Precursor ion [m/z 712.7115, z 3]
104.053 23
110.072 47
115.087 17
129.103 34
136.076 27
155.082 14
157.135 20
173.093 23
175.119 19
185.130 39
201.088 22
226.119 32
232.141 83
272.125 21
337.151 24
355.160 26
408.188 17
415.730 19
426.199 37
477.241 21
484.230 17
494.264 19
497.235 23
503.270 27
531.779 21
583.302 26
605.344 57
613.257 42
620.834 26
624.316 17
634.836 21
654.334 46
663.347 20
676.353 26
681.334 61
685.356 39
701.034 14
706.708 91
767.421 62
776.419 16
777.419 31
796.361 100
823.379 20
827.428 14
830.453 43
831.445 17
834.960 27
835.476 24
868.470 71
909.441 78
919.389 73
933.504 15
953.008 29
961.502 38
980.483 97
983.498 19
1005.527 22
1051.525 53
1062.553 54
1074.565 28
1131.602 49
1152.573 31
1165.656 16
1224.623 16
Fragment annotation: Imm-M = 104.053, Imm-H = 110.072, internal-LA-CO = 157.135, y1 = 175.119, internal-LA = 185.130, internal-PQ = 226.119, y2 = 232.141, b7++ = 415.730, y4 = 484.230, y9-H2O++ = 494.264, y9++ = 503.270, y10++ = 531.779, y5 = 583.302, b5 = 605.344, b11++ = 634.836, y6 = 654.334, b12-H2O++ = 676.353, b12++ = 685.356, parent-H2O+++ = 706.708, y7 = 767.421, b14++ = 777.419, b7 = 830.453, y8 = 868.470, a8 = 933.504, b17++ = 953.008, b8 = 961.502, y9 = 1005.527, y10 = 1062.553, b10 = 1131.602
Peptide: RSTIFPQMIGHTLAVHDGR
Conf.: possible
Alternatives: RSTIFPQMIGHTIAVHDGR [possible]
Mass alone cannot separate the I and L versions.
Precursor neutral mass: 2135.113 Da
Probable co-eluting peptide: EAATAALDGFSGTGR, charge 2, m/z 712.35; its peaks: b2 = 201.088, b3 = 272.125, y5 = 477.241, y6 = 624.316, y7 = 681.334, y8 = 796.361, y9 = 909.441, y10 = 980.483, y11 = 1051.525, y12 = 1152.573

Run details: The sample was prepared from Desulfofundulus sp. TPOSR. The sample: strain: TPOSR (DSM 110707); genome: GCF_011393055.1; material: cells; treatment: lactate (20 mM) as electron donor; time: mid-exponential phase. Proteins were digested with trypsin. Mass spectrometer Orbitrap Exploris 480, fragmentation HCD.